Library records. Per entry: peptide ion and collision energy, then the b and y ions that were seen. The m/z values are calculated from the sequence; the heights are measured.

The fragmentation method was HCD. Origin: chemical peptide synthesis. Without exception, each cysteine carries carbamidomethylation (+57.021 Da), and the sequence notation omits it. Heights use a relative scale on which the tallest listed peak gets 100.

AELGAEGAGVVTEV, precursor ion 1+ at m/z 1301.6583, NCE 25
- 348.177 (9) = y_3;
- 371.193 (8) = b_4;
- 628.294 (18) = b_7;
- 674.372 (10) = y_7;
- 699.331 (36) = b_8;
- 731.393 (22) = y_8;
- 756.352 (46) = b_9;
- 855.421 (100) = b_10;
- 860.436 (13) = y_9;
- 954.489 (71) = b_11;
- 1055.537 (22) = b_12;
- 1184.579 (35) = b_13

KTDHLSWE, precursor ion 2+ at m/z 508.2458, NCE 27
- 148.060 (62) = y_1;
- 334.140 (71) = y_2;
- 341.680 (14) = b_6++;
- 345.177 (5) = b_3;
- 421.172 (19) = y_3;
- 434.719 (81) = b_7++;
- 482.236 (29) = b_4;
- 534.256 (10) = y_4;
- 595.320 (71) = b_5;
- 671.315 (10) = y_5;
- 682.352 (100) = b_6;
- 786.342 (10) = y_6;
- 868.431 (48) = b_7;
- 887.389 (33) = y_7

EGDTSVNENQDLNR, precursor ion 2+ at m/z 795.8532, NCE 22
- 175.119 (7) = y_1;
- 289.162 (17) = y_2;
- 302.098 (4) = b_3;
- 402.246 (13) = y_3;
- 403.146 (11) = b_4;
- 490.178 (8) = b_5;
- 517.273 (18) = y_4;
- 551.268 (2) = y_9++;
- 589.246 (14) = b_6;
- 594.784 (4) = y_10++;
- 645.308 (22) = y_11++;
- 702.821 (6) = y_12++;
- 703.289 (5) = b_7;
- 731.332 (3) = y_13++;
- 759.374 (34) = y_6;
- 832.332 (7) = b_8;
- 888.417 (29) = y_7;
- 946.375 (3) = b_9;
- 1002.460 (100) = y_8;
- 1074.433 (3) = b_10;
- 1101.528 (28) = y_9;
- 1188.560 (25) = y_10;
- 1289.608 (5) = y_11;
- 1302.544 (3) = b_12;
- 1404.635 (1) = y_12;
- 1416.587 (3) = b_13

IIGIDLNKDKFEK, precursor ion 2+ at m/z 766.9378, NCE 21
- 147.113 (8) = y_1;
- 227.175 (17) = b_2;
- 276.155 (8) = y_2;
- 284.197 (17) = b_3;
- 397.281 (8) = b_4;
- 423.224 (14) = y_3;
- 512.308 (17) = b_5;
- 551.319 (36) = y_4;
- 568.801 (6) = y_9++;
- 625.343 (8) = y_10++;
- 653.854 (100) = y_11++;
- 666.346 (6) = y_5;
- 693.885 (42) = b_12++;
- 710.396 (28) = y_12++;
- 794.441 (6) = y_6;
- 867.530 (3) = b_8;
- 908.484 (11) = y_7;
- 982.557 (31) = b_9;
- 1021.568 (14) = y_8;
- 1110.652 (11) = b_10;
- 1136.595 (31) = y_9;
- 1257.720 (6) = b_11;
- 1306.700 (33) = y_11;
- 1386.763 (8) = b_12

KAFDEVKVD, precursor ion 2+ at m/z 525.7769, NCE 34
- 134.045 (33) = y_1;
- 200.139 (22) = b_2;
- 233.113 (50) = y_2;
- 347.208 (11) = b_3;
- 361.208 (50) = y_3;
- 459.258 (50) = b_8++;
- 460.277 (17) = y_4;
- 462.235 (17) = b_4;
- 589.319 (6) = y_5;
- 591.277 (22) = b_5;
- 690.346 (83) = b_6;
- 704.346 (11) = y_6;
- 818.441 (39) = b_7;
- 851.415 (22) = y_7;
- 922.452 (100) = y_8

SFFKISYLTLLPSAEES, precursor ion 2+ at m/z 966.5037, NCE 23
- 235.092 (2) = y_2;
- 364.135 (2) = y_3;
- 382.176 (1) = b_3;
- 435.172 (1) = y_4;
- 600.837 (1) = b_10++;
- 619.257 (100) = y_6;
- 623.355 (4) = b_5;
- 657.379 (2) = b_11++;
- 710.387 (4) = b_6;
- 732.341 (28) = y_7;
- 845.425 (4) = y_8;
- 849.453 (4) = y_15++;
- 873.451 (4) = b_7;
- 913.982 (4) = b_16++;
- 946.473 (8) = y_9;
- 986.535 (11) = b_8;
- 1059.557 (4) = y_10;
- 1087.582 (5) = b_9;
- 1200.666 (19) = b_10;
- 1222.620 (2) = y_11;
- 1313.750 (56) = b_11;
- 1697.900 (1) = y_15

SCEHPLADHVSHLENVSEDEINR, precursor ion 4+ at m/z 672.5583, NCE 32
- 175.119 (7) = y_1;
- 248.070 (10) = b_2;
- 289.162 (13) = y_2;
- 377.113 (2) = b_3;
- 402.246 (23) = y_3;
- 431.699 (1) = y_7++;
- 495.230 (2) = b_13+++;
- 514.171 (22) = b_4;
- 524.219 (10) = b_9++;
- 531.289 (34) = y_4;
- 538.244 (24) = b_14+++;
- 573.753 (3) = b_10++;
- 576.258 (54) = b_15+++;
- 609.281 (8) = b_16+++;
- 617.269 (3) = b_11++;
- 638.292 (6) = b_17+++;
- 646.315 (68) = y_5;
- 685.799 (23) = b_12++;
- 724.308 (2) = b_6;
- 725.354 (3) = y_19+++;
- 727.847 (2) = y_12++;
- 742.341 (13) = b_13++;
- 775.358 (50) = y_6;
- 806.862 (29) = b_14++;
- 862.390 (100) = y_7;
- 863.884 (60) = b_15++;
- 889.427 (3) = y_15++;
- 910.372 (14) = b_8;
- 913.418 (11) = b_16++;
- 956.934 (5) = b_17++;
- 961.458 (9) = y_8;
- 1047.431 (5) = b_9;
- 1075.501 (10) = y_9;
- 1078.969 (2) = b_19++;
- 1087.527 (6) = y_19++;
- 1146.500 (5) = b_10;
- 1204.544 (3) = y_10;
- 1233.532 (5) = b_11

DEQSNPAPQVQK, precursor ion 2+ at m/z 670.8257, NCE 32
- 147.113 (6) = y_1;
- 245.077 (19) = b_2;
- 275.171 (8) = y_2;
- 373.135 (19) = b_3;
- 374.240 (10) = y_3;
- 384.224 (4) = y_7++;
- 460.167 (9) = b_4;
- 502.298 (2) = y_4;
- 574.210 (3) = b_5;
- 599.351 (78) = y_5;
- 670.388 (17) = y_6;
- 671.263 (1) = b_6;
- 742.300 (3) = b_7;
- 767.441 (100) = y_7;
- 881.484 (16) = y_8;
- 968.516 (21) = y_9;
- 1096.575 (2) = y_10

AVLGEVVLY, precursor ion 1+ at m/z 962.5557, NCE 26
- 171.113 (2) = b_2;
- 284.197 (5) = b_3;
- 295.165 (5) = y_2;
- 341.218 (3) = b_4;
- 394.234 (2) = y_3;
- 470.261 (36) = b_5;
- 493.302 (2) = y_4;
- 569.329 (100) = b_6;
- 668.398 (79) = b_7;
- 781.482 (29) = b_8;
- 792.450 (3) = y_7

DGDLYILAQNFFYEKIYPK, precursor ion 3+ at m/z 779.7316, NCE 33
- 147.113 (6) = y_1;
- 173.056 (18) = b_2;
- 244.166 (60) = y_2;
- 288.083 (100) = b_3;
- 401.167 (23) = b_4;
- 407.229 (23) = y_3;
- 520.313 (4) = y_4;
- 544.295 (2) = y_8++;
- 564.230 (17) = b_5;
- 617.829 (1) = y_9++;
- 648.408 (7) = y_5;
- 674.850 (4) = y_10++;
- 677.314 (4) = b_6;
- 738.880 (6) = y_11++;
- 774.398 (19) = y_12++;
- 777.451 (6) = y_6;
- 790.398 (1) = b_7;
- 830.940 (19) = y_13++;
- 887.482 (10) = y_14++;
- 940.514 (12) = y_7;
- 969.014 (6) = y_15++;
- 1087.582 (14) = y_8;
- 1234.651 (9) = y_9;
- 1348.694 (11) = y_10;
- 1476.752 (3) = y_11;
- 1547.789 (4) = y_12

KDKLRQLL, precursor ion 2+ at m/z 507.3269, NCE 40
- 132.102 (32) = y_1;
- 244.129 (16) = b_2;
- 245.186 (3) = y_2;
- 321.208 (3) = b_5++;
- 385.238 (6) = b_6++;
- 385.766 (3) = y_6++;
- 441.780 (11) = b_7++;
- 529.346 (23) = y_4;
- 642.430 (29) = y_5;
- 769.468 (3) = b_6;
- 770.525 (61) = y_6;
- 885.552 (100) = y_7

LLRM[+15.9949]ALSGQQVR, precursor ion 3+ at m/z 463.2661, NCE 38
- 175.119 (32) = y_1;
- 265.656 (5) = y_4++;
- 274.187 (13) = y_2;
- 383.277 (12) = b_3;
- 402.246 (25) = y_3;
- 530.312 (25) = b_4;
- 587.326 (38) = y_5;
- 601.349 (36) = b_5;
- 674.358 (100) = y_6;
- 714.433 (6) = b_6;
- 787.442 (6) = y_7;
- 858.487 (2) = b_8

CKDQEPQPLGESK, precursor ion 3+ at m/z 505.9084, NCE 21
- 234.145 (4) = y_2;
- 289.133 (1) = b_2;
- 315.676 (30) = y_6++;
- 331.134 (12) = b_5++;
- 379.661 (14) = b_6++;
- 420.209 (7) = y_4;
- 428.232 (51) = y_8++;
- 443.690 (60) = b_7++;
- 492.216 (1) = b_8++;
- 532.218 (4) = b_4;
- 533.293 (2) = y_5;
- 548.758 (1) = b_9++;
- 630.346 (100) = y_6;
- 641.790 (1) = b_11++;
- 661.261 (35) = b_5;
- 758.314 (1) = b_6;
- 758.404 (1) = y_7;
- 855.457 (10) = y_8;
- 886.372 (10) = b_7